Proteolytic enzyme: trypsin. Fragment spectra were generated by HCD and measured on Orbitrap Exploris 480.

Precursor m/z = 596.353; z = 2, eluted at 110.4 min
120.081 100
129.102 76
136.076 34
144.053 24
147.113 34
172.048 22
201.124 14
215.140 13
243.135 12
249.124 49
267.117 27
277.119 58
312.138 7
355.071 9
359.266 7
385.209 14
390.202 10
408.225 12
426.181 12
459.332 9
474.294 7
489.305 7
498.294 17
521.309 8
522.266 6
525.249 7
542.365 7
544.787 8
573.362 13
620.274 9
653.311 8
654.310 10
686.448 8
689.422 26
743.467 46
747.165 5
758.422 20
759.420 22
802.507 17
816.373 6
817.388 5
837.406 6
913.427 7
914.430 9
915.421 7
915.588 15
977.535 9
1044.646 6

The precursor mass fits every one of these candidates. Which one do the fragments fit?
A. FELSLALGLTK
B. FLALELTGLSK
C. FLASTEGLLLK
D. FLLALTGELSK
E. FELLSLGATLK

Which one? E, FELLSLGATLK. b and y ions matched in the spectrum: 6 for A, 2 for B, 2 for C, 2 for D and 8 for E.

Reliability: almost certain, 99%
Peak labels: F immonium at 120.081 | y1-H2O at 129.102 | y1 at 147.113 | a2 at 249.124 | b2 at 277.119 | b3 at 390.202 | y5 at 489.305 | y7 at 689.422 | y8 at 802.507 | y9 at 915.588 | y10 at 1044.646